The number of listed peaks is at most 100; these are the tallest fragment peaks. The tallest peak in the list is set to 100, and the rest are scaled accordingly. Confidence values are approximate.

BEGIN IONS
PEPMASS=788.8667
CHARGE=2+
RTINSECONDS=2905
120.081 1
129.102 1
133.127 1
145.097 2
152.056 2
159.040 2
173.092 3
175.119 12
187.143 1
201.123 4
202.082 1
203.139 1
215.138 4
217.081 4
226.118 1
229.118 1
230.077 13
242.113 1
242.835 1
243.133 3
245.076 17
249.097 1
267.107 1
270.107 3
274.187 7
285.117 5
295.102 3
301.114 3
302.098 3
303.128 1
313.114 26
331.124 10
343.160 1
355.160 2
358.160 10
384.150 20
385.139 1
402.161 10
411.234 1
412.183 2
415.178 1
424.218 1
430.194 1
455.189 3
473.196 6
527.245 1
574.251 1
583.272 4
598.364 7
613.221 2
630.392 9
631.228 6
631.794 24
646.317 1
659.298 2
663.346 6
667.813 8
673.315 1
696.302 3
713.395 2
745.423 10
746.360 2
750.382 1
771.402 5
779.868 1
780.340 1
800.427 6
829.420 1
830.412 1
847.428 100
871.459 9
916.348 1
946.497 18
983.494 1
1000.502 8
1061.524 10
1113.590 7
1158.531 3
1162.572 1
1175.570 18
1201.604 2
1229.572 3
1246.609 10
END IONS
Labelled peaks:
mz,ion
175.12,y1 +R
274.19,y2 +V
663.35,y5 +PYE
750.38,y6 +S
847.43,y7 +P
424.22,y7²⁺
946.50,y8 +V
1061.52,y9 +D
1175.57,y10 +N
1246.61,y11 +A
159.04,b1 +[+43.0058]-D
230.08,b2 +A
331.12,b3 +T
402.16,b4 +A
631.23,b6 +ND
646.32,y5-NH3
829.42,y7-H2O
1158.53,y10-NH3
1229.57,y11-NH3
313.11,b3-H2O
384.15,b4-H2O
613.22,b6-H2O
202.08,a2
303.13,a3
145.10,int AT-CO
173.09,int AT
201.12,int EV-CO
229.12,int EV
301.11,int AND
574.25,int PSPYE
673.32,int PSPYEV
Candidate: [+43.0058]-DATANDVPSPYEVR, 0.99
PTMs: carbamylation on the N-terminus; Formula: C66H101N19O26; Precursor mass error: +1.5 ppm; Explained intensity: 60%; From protein: Protein disulfide-isomerase A3 (PDIA3, P30101); Location: 435-448; Protein's organism: Homo sapiens

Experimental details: The specimen is from Homo sapiens. Conditions of this sample: strain: HCA2-hTert; material: primary fibroblasts; genotype: wild type; treatment: heavy SILAC labeling (13C6 Arg, 13C6 Lys); time: 4 days of labeling; medium: SILAC MEM with 15% dialyzed FBS; setting: confluent quiescent culture; fraction: 2. The method of fragmentation was HCD.